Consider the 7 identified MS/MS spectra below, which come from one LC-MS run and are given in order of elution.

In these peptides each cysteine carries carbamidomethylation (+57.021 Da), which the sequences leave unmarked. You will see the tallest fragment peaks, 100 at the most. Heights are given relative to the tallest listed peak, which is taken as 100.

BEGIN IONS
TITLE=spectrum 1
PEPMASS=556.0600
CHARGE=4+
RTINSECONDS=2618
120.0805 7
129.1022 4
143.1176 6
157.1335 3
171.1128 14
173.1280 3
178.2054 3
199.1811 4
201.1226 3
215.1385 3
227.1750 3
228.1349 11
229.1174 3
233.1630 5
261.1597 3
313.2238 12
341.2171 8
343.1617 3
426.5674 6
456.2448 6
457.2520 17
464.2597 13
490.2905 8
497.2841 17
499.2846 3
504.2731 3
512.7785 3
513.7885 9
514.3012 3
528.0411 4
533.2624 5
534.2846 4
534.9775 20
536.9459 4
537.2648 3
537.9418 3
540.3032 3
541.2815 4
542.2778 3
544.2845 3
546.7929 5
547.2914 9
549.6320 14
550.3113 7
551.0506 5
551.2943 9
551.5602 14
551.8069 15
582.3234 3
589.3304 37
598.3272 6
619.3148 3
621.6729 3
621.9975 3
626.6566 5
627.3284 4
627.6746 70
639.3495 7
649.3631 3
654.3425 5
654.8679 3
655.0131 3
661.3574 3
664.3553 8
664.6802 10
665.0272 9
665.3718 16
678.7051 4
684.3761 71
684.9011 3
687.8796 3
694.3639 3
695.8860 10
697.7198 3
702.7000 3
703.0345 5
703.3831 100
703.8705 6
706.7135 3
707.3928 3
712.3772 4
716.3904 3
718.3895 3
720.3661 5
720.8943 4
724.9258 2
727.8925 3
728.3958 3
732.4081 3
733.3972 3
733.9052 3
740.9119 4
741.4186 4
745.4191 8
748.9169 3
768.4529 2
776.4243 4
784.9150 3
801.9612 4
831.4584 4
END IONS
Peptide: LGGLDYLVLNHIGGAPAGTRAR [near certain]
Modified residues: none | Chemical formula: C98H161N31O28 | Bonds covered: 12 of 21
Fragment annotation:
143.1176,a2
171.1128,b2
201.1226,internal LD-CO
228.1349,b3
229.1174,internal LD
313.2238,a4
341.2171,b4
343.1617,internal GGLD
426.5674,y13+++
456.2448,b5
457.2520,y10++
464.2597,y14+++
497.2841,y15+++
513.7885,y11++
534.9775,y16+++
551.5602,precursor-H2O++++
551.8069,precursor-NH3++++
582.3234,y12++
589.3304,y17+++
598.3272,b11++
619.3148,b6
627.6746,y18+++
639.3495,y13++
654.8679,b12++
665.3718,y19+++
684.3761,y20+++
695.8860,y14++
703.3831,y21+++
745.4191,y15++
801.9612,y16++
831.4584,b8

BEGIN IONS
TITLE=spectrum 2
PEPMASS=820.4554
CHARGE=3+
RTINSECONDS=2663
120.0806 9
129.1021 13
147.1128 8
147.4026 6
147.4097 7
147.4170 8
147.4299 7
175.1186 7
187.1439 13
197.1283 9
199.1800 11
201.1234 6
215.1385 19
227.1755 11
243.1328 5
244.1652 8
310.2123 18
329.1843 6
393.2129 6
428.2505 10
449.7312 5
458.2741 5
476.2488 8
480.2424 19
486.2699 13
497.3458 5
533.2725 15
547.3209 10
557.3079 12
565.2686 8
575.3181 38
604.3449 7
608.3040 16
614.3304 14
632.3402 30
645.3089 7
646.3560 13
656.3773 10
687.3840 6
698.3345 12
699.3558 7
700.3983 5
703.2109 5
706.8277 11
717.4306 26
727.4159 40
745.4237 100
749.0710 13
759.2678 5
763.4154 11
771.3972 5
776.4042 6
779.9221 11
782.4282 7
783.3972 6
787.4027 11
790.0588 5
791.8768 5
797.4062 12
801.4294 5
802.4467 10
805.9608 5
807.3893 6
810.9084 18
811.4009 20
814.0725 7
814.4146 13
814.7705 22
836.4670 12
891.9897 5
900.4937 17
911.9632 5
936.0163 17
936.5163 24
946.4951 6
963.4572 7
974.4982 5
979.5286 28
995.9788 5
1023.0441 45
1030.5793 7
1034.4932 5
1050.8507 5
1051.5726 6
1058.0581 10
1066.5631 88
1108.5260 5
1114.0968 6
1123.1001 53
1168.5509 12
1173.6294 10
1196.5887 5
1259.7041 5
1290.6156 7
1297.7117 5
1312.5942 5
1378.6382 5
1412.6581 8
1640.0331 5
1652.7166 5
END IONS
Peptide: LTLSSSAQLDALMVNHYKVQLK [very likely]
Modified residues: none | Chemical formula: C109H183N29O33S | Bonds covered: 13 of 21
Fragment annotation:
129.1021,y1-H2O
147.1128,y1
187.1439,a2
197.1283,b2-H2O
215.1385,b2
244.1652,y4++
310.2123,b3-H2O
458.2741,y7++
749.0710,y20+++
779.9221,y13++
814.7705,precursor-NH3+++
836.4670,y14++
891.9897,y15-NH3++
900.4937,y15++
936.0163,y16++
936.5163,y16++ M+1
979.5286,y17++
1023.0441,y18++
1058.0581,y19-NH3++
1066.5631,y19++
1114.0968,y20-H2O++
1123.1001,y20++
1173.6294,y21++
1259.7041,y10

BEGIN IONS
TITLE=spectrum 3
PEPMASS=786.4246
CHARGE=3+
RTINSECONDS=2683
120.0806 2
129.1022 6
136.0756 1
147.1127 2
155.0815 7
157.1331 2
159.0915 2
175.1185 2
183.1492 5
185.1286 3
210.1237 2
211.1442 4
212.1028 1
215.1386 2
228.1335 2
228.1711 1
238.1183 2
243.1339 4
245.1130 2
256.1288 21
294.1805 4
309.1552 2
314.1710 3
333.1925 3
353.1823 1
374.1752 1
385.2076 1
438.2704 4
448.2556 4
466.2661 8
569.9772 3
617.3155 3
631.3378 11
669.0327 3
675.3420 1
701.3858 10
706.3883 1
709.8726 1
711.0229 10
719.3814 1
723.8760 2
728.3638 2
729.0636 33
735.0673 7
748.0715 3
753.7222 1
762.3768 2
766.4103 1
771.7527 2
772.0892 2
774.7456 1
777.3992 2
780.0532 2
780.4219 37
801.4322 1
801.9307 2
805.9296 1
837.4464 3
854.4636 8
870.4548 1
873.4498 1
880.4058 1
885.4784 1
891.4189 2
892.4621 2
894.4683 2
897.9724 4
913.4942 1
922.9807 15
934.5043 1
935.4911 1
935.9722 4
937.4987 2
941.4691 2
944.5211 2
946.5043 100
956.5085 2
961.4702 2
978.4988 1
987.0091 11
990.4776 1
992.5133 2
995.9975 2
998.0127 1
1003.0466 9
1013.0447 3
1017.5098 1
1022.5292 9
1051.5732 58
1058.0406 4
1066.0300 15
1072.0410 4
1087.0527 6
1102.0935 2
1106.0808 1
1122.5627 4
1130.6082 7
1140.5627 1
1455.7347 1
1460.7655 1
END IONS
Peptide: PGTPLPSPQAPRVDLQGAELWK [near certain]
Modified residues: none | Chemical formula: C107H169N29O31 | Bonds covered: 13 of 21
Fragment annotation:
129.1022,y1-H2O
147.1127,y1
155.0815,b2
159.0915,imm(W)
183.1492,internal PL-CO
211.1442,internal PL
215.1386,internal EL-CO
228.1335,a3
238.1183,b3-H2O
243.1339,internal EL
256.1288,b3
314.1710,internal AEL
333.1925,y2
353.1823,b4
438.2704,a5
448.2556,b5-H2O
466.2661,b5
701.3858,y19+++
706.3883,y12++
735.0673,y20+++
780.4219,precursor-H2O+++
805.9296,y14++
854.4636,y15++
897.9724,y16++
937.4987,y17-H2O++
944.5211,y8
946.5043,b10
956.5085,b19++
1003.0466,y18++
1013.0447,b20++
1051.5732,y19++
1102.0935,y20++
1106.0808,b21++
1130.6082,y21++

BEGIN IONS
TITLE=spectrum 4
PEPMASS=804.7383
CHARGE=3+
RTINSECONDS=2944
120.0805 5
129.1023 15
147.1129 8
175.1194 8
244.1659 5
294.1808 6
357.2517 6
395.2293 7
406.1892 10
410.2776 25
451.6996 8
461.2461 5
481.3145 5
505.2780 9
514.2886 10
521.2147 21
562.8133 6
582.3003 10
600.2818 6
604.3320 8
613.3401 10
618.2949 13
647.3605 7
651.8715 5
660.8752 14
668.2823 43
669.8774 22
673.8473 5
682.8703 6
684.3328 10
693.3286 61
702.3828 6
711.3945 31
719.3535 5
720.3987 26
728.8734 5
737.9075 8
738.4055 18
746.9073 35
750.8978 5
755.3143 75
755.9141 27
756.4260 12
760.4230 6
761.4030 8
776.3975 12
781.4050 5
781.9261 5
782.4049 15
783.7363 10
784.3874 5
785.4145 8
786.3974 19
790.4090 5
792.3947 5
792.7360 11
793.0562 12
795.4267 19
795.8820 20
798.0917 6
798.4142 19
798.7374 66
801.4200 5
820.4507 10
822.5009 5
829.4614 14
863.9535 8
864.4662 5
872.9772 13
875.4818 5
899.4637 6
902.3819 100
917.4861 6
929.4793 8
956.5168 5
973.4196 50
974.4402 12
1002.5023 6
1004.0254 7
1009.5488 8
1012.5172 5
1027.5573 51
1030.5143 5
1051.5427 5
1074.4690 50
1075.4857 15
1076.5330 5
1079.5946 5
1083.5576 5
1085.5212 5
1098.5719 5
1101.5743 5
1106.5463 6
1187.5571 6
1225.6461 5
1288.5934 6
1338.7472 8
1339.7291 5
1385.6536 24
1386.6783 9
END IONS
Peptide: KPALPFSQSAPTLTAFSFDCAR [near certain]
Modified residues: only the fixed ones | Chemical formula: C109H166N28O32S | Bonds covered: 13 of 21
Fragment annotation:
120.0805,imm(F)
175.1194,y1
406.1892,y3
410.2776,b4
451.6996,y7++
505.2780,b10-H2O++
514.2886,b10++
521.2147,y4
562.8133,b11++
604.3320,b12-H2O++
613.3401,b12++
660.8752,b13-H2O++
668.2823,y5
669.8774,b13++
684.3328,y12-H2O++
693.3286,y12++
711.3945,b14-H2O++
720.3987,b14++
746.9073,b15-H2O++
755.3143,y6
755.9141,b15++
798.7374,precursor-H2O+++
820.4507,b16-H2O++
829.4614,b16++
863.9535,b17-H2O++
864.4662,b17-NH3++
872.9772,b17++
902.3819,y7
956.5168,b9
973.4196,y8
1004.0254,b19++
1009.5488,b10-H2O
1027.5573,b10
1074.4690,y9
1085.5212,y20-NH3++
1187.5571,y10
1225.6461,b12
1288.5934,y11
1338.7472,b13
1385.6536,y12

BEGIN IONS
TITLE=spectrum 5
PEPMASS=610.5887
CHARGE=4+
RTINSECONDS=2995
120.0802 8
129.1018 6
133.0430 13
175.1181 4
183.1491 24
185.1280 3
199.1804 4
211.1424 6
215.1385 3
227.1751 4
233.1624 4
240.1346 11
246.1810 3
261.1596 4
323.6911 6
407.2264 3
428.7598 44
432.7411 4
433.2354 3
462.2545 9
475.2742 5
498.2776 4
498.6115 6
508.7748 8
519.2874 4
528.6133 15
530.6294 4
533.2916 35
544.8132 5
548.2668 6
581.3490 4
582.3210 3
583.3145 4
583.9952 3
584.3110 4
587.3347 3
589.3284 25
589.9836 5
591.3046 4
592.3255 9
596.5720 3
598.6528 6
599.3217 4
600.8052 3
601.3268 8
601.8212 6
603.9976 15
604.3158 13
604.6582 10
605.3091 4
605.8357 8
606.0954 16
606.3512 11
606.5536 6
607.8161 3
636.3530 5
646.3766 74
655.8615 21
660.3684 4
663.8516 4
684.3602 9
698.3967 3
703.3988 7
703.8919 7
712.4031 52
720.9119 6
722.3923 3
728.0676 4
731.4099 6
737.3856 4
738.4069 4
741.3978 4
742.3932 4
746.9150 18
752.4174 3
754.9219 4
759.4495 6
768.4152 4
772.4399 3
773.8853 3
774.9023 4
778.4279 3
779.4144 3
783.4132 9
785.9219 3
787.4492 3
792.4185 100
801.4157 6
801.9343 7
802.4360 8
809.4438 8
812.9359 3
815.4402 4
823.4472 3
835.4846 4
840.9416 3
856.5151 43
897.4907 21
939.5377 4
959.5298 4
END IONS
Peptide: EKPILKNLNEMLCPIIASEVK [very likely]
Modified residues: only the fixed ones | Chemical formula: C108H187N27O32S2 | Bonds covered: 9 of 20
Fragment annotation:
129.1018,y1-H2O
133.0430,imm(C(cam))
183.1491,internal PI-CO
185.1280,internal IA
199.1804,internal IL-CO
211.1424,internal PI
227.1751,internal IL
240.1346,b2-H2O
246.1810,y2
323.6911,y6++
428.7598,y8++
462.2545,y4
475.2742,b12+++
508.7748,y9++
528.6133,b13+++
533.2916,y5
598.6528,b15+++
636.3530,b16+++
646.3766,y6
655.8615,b11++
703.3988,b12-H2O++
703.8919,b12-NH3++
712.4031,b12++
728.0676,y19+++
783.4132,b13-H2O++
792.4185,b13++
840.9416,b14++
856.5151,y8
897.4907,b15++

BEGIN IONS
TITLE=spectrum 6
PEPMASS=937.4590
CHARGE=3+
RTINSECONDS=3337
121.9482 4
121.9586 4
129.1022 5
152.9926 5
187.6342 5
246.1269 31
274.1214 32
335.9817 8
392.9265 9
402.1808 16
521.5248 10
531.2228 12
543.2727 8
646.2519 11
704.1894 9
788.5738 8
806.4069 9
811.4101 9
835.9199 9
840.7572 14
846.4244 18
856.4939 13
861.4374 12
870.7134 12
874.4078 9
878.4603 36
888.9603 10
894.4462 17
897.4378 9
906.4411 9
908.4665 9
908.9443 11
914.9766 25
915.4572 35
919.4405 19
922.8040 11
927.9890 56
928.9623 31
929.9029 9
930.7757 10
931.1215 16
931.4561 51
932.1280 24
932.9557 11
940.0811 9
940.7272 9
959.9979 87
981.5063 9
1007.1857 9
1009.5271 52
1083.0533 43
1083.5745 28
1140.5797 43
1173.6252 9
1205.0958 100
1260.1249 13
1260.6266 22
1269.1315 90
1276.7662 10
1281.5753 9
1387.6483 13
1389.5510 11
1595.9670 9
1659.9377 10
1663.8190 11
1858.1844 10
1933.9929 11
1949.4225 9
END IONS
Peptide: CLQEDFVYNLQVLEERDLELER [very likely]
Modified residues: only the fixed ones | Chemical formula: C122H192N32O42S | Bonds covered: 7 of 21
Fragment annotation:
246.1269,a2
274.1214,b2
402.1808,b3
531.2228,b4
646.2519,b5
846.4244,y20+++
878.4603,y14++
931.4561,precursor-H2O+++
959.9979,y15++
1009.5271,y16++
1083.0533,y17++
1140.5797,y18++
1205.0958,y19++
1260.1249,y20-H2O++
1260.6266,y20-NH3++
1269.1315,y20++

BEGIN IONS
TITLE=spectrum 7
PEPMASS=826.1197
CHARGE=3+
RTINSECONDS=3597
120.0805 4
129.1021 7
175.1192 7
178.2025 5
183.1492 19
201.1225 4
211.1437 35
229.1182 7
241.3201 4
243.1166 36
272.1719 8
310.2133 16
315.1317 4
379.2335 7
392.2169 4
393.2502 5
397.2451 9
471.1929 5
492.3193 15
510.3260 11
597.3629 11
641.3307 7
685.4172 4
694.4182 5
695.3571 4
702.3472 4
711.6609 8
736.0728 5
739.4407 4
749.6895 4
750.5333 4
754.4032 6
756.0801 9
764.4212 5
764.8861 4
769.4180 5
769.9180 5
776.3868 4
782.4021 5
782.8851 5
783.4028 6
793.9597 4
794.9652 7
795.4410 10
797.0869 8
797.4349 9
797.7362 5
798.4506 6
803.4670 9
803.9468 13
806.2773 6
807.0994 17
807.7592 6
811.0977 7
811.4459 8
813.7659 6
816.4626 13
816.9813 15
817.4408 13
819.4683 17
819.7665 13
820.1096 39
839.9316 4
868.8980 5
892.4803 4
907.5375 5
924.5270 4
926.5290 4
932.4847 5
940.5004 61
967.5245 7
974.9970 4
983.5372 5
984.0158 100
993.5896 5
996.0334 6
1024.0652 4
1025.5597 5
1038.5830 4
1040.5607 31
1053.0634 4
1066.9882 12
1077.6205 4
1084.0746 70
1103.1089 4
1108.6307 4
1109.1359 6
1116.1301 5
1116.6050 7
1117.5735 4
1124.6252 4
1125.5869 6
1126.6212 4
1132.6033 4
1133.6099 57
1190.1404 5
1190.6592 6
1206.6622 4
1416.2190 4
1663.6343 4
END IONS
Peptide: PLVSISPNDSLFEAVYTLIKNR [near certain]
Modified residues: none | Chemical formula: C113H182N28O34 | Bonds covered: 9 of 21
Fragment annotation:
120.0805,imm(F)
175.1192,y1
183.1492,a2
201.1225,internal SI
211.1437,b2
310.2133,b3
379.2335,b4-H2O
397.2451,b4
492.3193,b5-H2O
510.3260,b5
597.3629,b6
694.4182,b7
756.0801,y20+++
820.1096,precursor-H2O+++
907.5375,y7
940.5004,y16++
984.0158,y17++
1040.5607,y18++
1084.0746,y19++
1133.6099,y20++
1190.1404,y21++

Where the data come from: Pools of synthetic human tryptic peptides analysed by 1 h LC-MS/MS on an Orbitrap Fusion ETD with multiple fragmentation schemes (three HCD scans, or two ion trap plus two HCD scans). Conditions of this sample: run type: standard. Acquired with HCD fragmentation. No biological sample was used; the peptides were synthesised.